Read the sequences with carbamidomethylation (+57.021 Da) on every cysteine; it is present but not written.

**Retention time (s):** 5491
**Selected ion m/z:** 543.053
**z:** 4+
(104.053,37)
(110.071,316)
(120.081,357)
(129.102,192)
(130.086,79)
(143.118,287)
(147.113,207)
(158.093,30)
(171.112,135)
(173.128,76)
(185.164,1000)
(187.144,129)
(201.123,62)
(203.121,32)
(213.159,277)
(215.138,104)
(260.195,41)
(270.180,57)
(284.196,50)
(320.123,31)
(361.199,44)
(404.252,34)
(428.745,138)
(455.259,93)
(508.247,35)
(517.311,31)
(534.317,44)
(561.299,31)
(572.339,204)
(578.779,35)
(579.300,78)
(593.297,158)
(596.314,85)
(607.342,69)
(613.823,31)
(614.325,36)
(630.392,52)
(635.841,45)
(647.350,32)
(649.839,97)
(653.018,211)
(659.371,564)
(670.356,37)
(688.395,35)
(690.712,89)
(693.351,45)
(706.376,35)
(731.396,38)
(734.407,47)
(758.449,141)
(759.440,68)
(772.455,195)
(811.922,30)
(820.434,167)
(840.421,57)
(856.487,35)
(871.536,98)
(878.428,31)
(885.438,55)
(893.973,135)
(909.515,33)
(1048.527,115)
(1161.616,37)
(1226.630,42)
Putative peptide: VLGLFGDKITTDHISPAGSIK
Reliability: 0.99
Modifications: none; Calculated monoisotopic mass: 2168.1841 Da; Share of listed intensity explained: 75%; Backbone bonds with an ion: 15 of 20; Observed mass: 2168.183 Da
What each peak is:
- a2, 185.164
- y7, 659.371
- imm F, 120.081
- imm H, 110.071
- int(LG-CO), 143.118
- b2, 213.159
- y19+++, 653.018
- y1, 147.113
- y6, 572.339
- y8, 772.455
- y1-H2O, 129.102
- y16++, 820.434
- int(LG), 171.112
- y17++, 893.973
- int(IT-CO), 187.144
- int(IT), 215.138
- y9++, 455.259
- y20+++, 690.712
- y17+++, 596.314
- y1-NH3, 130.086
- int(IS-CO), 173.128
- int(IS), 201.123
- b3, 270.180
- int(LGL), 284.196
- y14++, 734.407
- y12, 1226.630
- y2, 260.195
- y13++, 670.356
- y12++ isotope, 614.325
- y4, 404.252
- y9, 909.515
- int(FGD), 320.123
- y12++, 613.823
- y16-NH3++, 811.922

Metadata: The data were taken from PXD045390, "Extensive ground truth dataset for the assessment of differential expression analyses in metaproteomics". enzyme=trypsin. Tandem mass spectra were obtained on Orbitrap Exploris 480 by means of HCD fragmentation.